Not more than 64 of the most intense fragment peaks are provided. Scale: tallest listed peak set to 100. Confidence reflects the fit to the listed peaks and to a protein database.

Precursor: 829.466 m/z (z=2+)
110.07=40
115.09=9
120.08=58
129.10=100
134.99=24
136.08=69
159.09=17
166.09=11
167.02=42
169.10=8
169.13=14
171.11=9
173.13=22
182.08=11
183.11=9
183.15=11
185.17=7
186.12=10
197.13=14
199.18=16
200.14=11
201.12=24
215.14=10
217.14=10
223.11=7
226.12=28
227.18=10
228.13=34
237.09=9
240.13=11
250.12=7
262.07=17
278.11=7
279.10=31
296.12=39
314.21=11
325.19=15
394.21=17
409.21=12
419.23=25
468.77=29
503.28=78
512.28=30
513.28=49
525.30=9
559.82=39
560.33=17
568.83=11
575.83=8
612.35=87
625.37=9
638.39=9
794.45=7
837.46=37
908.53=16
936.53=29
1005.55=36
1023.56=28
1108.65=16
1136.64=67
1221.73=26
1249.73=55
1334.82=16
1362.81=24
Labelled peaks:
182.08  y1+ +Y
296.12  y2+ +N
409.21  y3+ +I
513.28  b5+
612.35  b6+ +V
837.46  b8+ +PQ
419.23  b8++
936.53  b9+ +V
468.77  b9++
1023.56  b10+ +S
512.28  b10++
1136.64  b11+ +L
568.83  b11++
1249.73  b12+ +I
625.37  b12++
1362.81  b13+ +I
278.11  y2-H2O+
279.10  y2-NH3+
1005.55  b10-H2O+
503.28  b10-H2O++
559.82  b11-H2O++
908.53  a9+
1108.65  a11+
1221.73  a12+
1334.82  a13+
169.13  internal-VP-CO
171.11  internal-GL
173.13  internal-SL-CO
183.11  internal-SL-H2O
197.13  internal-VP
199.18  internal-LI-CO
200.14  internal-QV-CO
201.12  internal-SL
226.12  internal-PQ
227.18  internal-LI
228.13  internal-QV
314.21  internal-SLI
325.19  internal-VPQ
525.30  internal-PQVSL
638.39  internal-PQVSLI
136.08  Imm-Y
Proposed peptides: {"ARGLDVPQVSLIINY": "very high, 99%"}
PTMs: none
Chemical formula: C75H124N20O22
Backbone bonds with an ion: 9 of 14
Protein's organism: Homo sapiens
Observed mass: 1656.917 Da

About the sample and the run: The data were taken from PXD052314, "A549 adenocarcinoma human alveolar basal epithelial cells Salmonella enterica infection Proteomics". The study's record names Escherichia coli and Homo sapiens. These are peptides measured without any protease digest. The mass spectrometer used was Orbitrap Exploris 480, with HCD as the fragmentation method.